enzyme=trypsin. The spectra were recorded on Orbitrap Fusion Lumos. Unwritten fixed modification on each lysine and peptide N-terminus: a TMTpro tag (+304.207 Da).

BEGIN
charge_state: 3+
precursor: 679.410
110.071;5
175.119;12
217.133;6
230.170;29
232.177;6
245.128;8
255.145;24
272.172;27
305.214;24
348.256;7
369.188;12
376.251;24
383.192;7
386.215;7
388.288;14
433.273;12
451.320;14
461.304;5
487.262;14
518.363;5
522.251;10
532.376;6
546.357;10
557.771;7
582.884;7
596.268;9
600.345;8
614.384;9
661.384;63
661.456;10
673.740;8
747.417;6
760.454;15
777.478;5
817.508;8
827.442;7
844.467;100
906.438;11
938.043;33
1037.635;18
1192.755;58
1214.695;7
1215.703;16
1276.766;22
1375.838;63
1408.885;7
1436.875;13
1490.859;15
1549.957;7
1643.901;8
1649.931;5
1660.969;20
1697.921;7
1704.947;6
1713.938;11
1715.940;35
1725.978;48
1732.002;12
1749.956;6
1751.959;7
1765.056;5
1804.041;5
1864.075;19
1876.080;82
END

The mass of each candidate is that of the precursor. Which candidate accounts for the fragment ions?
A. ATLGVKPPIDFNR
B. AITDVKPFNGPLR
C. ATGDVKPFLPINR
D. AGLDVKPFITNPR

D
The matched b and y ions number 3 for A, 3 for B, 3 for C and 20 for D.

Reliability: very high
Fragment annotation: 175.119 = y1; 217.133 = int PF-28; 245.128 = int PF; 255.145 = y2-17; 272.172 = y2; 305.214 = whole tag; 348.256 = a1; 369.188 = y3-17; 376.251 = b1; 386.215 = y3; 433.273 = b2; 487.262 = y4; 518.363 = a3; 532.376 = int VK; 546.357 = b3; 600.345 = y5; 661.384 = b4; 673.740 = precursor-17(3+); 747.417 = y6; 760.454 = b5; 827.442 = y7-17; 844.467 = y7; 1192.755 = b6; 1276.766 = y8; 1375.838 = y9; 1408.885 = a8; 1436.875 = b8; 1490.859 = y10; 1549.957 = b9; 1660.969 = y12; 1765.056 = b11